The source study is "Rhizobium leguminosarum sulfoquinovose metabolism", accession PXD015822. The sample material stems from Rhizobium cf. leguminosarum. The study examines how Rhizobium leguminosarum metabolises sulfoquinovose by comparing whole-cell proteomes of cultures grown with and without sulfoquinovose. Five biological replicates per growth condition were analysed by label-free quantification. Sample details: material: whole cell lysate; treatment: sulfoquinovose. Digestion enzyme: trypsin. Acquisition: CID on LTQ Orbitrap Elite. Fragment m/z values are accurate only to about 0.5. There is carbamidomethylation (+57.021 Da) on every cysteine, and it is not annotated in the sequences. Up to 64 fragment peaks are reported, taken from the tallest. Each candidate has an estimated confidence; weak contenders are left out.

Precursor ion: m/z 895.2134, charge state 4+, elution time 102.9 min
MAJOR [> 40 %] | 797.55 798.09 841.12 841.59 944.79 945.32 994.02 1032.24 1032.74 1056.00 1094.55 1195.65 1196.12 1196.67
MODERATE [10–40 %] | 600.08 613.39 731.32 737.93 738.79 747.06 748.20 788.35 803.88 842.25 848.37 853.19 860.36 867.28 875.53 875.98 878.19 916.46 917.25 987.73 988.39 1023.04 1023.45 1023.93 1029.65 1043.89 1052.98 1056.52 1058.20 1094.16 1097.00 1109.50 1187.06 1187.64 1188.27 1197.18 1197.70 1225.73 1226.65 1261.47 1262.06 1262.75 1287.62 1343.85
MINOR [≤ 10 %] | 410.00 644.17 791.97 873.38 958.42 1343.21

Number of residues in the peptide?
Residues: 34.

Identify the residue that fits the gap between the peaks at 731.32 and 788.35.
The residue matching the gap of 57.03 is glycine (G), residue mass 57.02.

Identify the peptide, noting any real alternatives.
LGQDADFFYMPTFASHPELGKPVLGAGTLVSIAK
Posterior probability: 0.99

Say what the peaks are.
731.32 -> y7, 788.35 -> y8, 916.46 -> y10, 1029.65 -> y11, 875.98 -> y18++, 987.73 -> y20++, 1023.04 -> y21++, 1097.00 -> y22++, 1196.12 -> y24++, 797.55 -> y24+++, 1261.47 -> y25++, 841.12 -> y25+++, 1343.21 -> y26++, 944.79 -> y27+++, 1032.24 -> y29+++, 1094.16 -> y31+++, 600.08 -> b6, 613.39 -> y13++ or y6-NH3, 1225.73 -> y13 or b22++

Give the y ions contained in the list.
y7, y8, y10, y11, y18, y20, y21, y22, y24, y25, y26, y27, y29 and y31.

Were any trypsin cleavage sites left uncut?
Missed cleavages: none.